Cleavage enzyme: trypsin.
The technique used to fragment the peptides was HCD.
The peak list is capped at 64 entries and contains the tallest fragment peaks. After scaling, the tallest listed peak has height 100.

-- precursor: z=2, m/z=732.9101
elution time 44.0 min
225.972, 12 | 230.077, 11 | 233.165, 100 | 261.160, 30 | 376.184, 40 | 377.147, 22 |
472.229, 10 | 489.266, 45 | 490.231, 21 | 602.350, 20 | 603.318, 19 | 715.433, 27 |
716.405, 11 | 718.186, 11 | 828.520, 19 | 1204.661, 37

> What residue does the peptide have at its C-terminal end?
K (lysine).

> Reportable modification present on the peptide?
No, nothing to report.

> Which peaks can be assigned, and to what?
{"230.077": "internal-ND", "233.165": "a_2+", "261.160": "b_2+", "376.184": "y_3+", "377.147": "internal-NDF", "489.266": "y_4+", "490.231": "b_4+", "602.350": "y_5+", "715.433": "y_6+", "828.520": "y_7+", "1204.661": "y_10+"}

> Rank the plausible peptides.
FINDFILILNDK 0.99

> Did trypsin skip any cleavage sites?
No.

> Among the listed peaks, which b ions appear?
b2 and b4.

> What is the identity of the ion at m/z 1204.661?
m/z 1204.661 = y_10+; the last 10 residues (NDFILILNDK), charge 1+.